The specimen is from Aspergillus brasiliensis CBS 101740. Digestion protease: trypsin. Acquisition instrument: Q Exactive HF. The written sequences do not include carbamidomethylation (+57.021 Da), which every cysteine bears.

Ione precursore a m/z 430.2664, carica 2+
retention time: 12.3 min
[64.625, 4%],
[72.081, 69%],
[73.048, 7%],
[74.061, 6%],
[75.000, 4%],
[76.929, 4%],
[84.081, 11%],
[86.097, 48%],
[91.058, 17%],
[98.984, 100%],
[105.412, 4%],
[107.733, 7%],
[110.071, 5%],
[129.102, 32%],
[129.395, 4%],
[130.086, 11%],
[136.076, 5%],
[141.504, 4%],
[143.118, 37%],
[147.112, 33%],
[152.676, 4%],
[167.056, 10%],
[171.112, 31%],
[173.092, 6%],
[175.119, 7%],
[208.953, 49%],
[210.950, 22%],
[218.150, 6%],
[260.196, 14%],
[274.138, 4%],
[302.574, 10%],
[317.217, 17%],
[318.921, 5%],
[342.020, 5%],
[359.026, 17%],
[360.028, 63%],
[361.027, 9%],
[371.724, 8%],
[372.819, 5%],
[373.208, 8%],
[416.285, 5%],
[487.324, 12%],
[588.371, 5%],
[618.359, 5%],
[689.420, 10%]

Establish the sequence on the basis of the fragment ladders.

In neutral form, the 2+ precursor at m/z 430.2664 has a mass of 858.518 Da.

y series, reading in from the C-terminus, initial value water plus a proton (19.018):
y1 147.112: +128.094 = K
y2 218.150: +71.038 = A
y3 317.217: +99.067 = V
y4 416.285: +99.068 = V
y5 487.324: +71.039 = A
y6 588.371: +101.047 = T
y7 689.420: +101.049 = T
MH+ - last y ion: 170.11 = perhaps A + V, or G + L/I (order unknown)

b ladder as read from the N-terminus, with a proton (1.007) as the base:
b2 171.112: +170.105 = perhaps A + V, or G + L/I (order unknown)
b4 373.208: +202.096 = perhaps A + M, or T + T (order unknown)

What the steps support is [170.105]TTAVVAK; they leave the rest open.

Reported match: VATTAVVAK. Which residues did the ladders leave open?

- VA: calculated 170.106, observed 170.105
Its calculated mass is 858.517 Da, and the precursor gives 858.518.

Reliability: firm
Fragment annotation: 147.112 y1+; 218.150 y2+; 317.217 y3+; 416.285 y4+; 487.324 y5+; 588.371 y6+; 689.420 y7+; 171.112 b2+; 373.208 b4+; 129.102 y1-H2O+; 130.086 y1-NH3+; 371.724 y8-H2O++; 143.118 a2+; 274.138 internal ATT; 72.081 immonium V; 74.061 immonium T; 84.081 immonium K-NH3